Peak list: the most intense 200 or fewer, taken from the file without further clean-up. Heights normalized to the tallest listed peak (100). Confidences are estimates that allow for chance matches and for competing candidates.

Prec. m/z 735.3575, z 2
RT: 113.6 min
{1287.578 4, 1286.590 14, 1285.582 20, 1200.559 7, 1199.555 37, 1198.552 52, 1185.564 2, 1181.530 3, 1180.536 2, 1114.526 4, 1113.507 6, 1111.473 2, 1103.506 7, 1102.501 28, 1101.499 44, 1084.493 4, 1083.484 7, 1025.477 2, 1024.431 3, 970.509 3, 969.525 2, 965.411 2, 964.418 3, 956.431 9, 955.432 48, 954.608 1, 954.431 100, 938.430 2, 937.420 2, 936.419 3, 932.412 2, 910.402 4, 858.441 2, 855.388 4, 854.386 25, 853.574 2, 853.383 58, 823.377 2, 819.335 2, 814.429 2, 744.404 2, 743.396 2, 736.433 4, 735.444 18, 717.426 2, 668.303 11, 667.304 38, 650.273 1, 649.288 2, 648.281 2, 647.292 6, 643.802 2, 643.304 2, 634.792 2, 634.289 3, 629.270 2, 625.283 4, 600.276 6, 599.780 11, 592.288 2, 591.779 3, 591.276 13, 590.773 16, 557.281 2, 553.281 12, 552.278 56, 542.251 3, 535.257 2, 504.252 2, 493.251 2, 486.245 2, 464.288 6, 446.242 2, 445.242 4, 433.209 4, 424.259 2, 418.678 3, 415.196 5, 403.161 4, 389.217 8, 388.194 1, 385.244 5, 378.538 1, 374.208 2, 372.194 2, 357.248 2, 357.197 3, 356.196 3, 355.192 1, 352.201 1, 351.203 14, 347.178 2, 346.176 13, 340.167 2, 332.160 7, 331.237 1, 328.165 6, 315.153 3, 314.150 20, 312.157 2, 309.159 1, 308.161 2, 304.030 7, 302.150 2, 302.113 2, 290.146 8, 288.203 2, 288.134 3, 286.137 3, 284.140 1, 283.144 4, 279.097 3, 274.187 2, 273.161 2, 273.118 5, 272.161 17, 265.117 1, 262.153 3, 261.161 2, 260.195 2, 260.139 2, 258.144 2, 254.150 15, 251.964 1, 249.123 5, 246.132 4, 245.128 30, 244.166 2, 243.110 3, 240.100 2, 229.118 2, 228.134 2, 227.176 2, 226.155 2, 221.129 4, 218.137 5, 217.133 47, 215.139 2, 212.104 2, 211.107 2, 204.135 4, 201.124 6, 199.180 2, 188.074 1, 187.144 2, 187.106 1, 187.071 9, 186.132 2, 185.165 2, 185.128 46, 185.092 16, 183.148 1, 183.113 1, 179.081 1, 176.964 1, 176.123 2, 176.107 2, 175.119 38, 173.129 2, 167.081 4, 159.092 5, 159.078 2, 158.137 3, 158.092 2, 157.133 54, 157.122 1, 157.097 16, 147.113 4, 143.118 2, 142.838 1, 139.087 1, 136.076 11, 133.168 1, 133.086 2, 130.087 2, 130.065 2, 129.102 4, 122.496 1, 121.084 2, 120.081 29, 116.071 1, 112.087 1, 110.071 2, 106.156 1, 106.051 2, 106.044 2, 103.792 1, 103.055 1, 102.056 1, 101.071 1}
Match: ALSPFTWDYVDR (99%)
Molecular formula: C69H96N16O20; Error: +1.2 ppm; Share of listed intensity explained: 81%; Bonds covered: 10 of 11; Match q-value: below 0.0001; Protein: Phosphoenolpyruvate synthase/pyruvate phosphate dikinase (HCBAA847_0400, A0AAI8QG70); Taxon: Helicobacter cinaedi; Neutral mass: 1468.700 Da
Explained peaks:
| m/z | ion |
|---|---|
| 112.087 | Imm-R-NH3 |
| 120.081 | Imm-F |
| 121.084 | Imm-F iso1 |
| 136.076 | Imm-Y |
| 157.097 | int SP-CO |
| 157.133 | a2 |
| 158.092 | y1-NH3 |
| 158.137 | a2 iso1 |
| 159.092 | Imm-W |
| 167.081 | int SP-H2O |
| 173.129 | int LS-CO |
| 175.119 | y1 |
| 176.123 | y1 iso1 |
| 183.113 | int LS-H2O |
| 185.092 | int SP |
| 185.128 | b2 |
| 186.132 | b2 iso1 |
| 201.124 | int LS |
| 217.133 | int PF-CO |
| 218.137 | int PF-CO iso1 |
| 221.129 | int FT-CO |
| 244.166 | a3 |
| 245.128 | int PF |
| 246.132 | int PF iso1 |
| 249.123 | int FT |
| 254.150 | b3-H2O |
| 260.139 | int TW-CO |
| 272.161 | b3 |
| 273.118 | y2-NH3 |
| 273.161 | b3 iso1 |
| 279.097 | int DY |
| 288.134 | int TW |
| 290.146 | y2 |
| 302.113 | int WD |
| 314.150 | int SPF-H2O |
| 315.153 | int SPF-H2O iso1 |
| 328.165 | int PFT-H2O |
| 332.160 | int SPF |
| 346.176 | int PFT |
| 347.178 | int PFT iso1 |
| 351.203 | b4-H2O |
| 389.217 | y3 |
| 403.161 | int TWD |
| 418.678 | y6-NH3++ |
| 433.209 | int SPFT |
| 445.242 | int LSPF |
| 446.242 | int LSPF iso1 |
| 542.251 | y8-H2O++ |
| 552.278 | y4 |
| 553.281 | y4 iso1 |
| 590.773 | y9-H2O++ |
| 591.276 | y9-H2O++ iso1 |
| 591.779 | y9-H2O++ iso2 |
| 599.780 | y9++ |
| 600.276 | y9++ iso1 |
| 634.289 | y10-H2O++ |
| 634.792 | y10-H2O++ iso1 |
| 649.288 | y5-H2O |
| 650.273 | y5-NH3 |
| 667.304 | y5 |
| 668.303 | y5 iso1 |
| 853.383 | y6 |
| 854.386 | y6 iso1 |
| 855.388 | y6 iso2 |
| 936.419 | y7-H2O |
| 937.420 | y7-H2O iso1 |
| 938.430 | y7-H2O iso2 |
| 954.431 | y7 |
| 955.432 | y7 iso1 |
| 956.431 | y7 iso2 |
| 1083.484 | y8-H2O |
| 1084.493 | y8-H2O iso1 |
| 1101.499 | y8 |
| 1102.501 | y8 iso1 |
| 1103.506 | y8 iso2 |
| 1180.536 | y9-H2O |
| 1181.530 | y9-NH3 |
| 1198.552 | y9 |
| 1199.555 | y9 iso1 |
| 1200.559 | y9 iso2 |
| 1285.582 | y10 |
| 1286.590 | y10 iso1 |

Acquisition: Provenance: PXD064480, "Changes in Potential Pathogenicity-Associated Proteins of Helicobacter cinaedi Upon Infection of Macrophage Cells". Sample species: Helicobacter cinaedi CCUG 18818 = ATCC BAA-847. Experimental condition: strain: ATCC BAA-847. Enzyme used for proteolysis: trypsin. The experiment used Q Exactive HF as its mass spectrometer.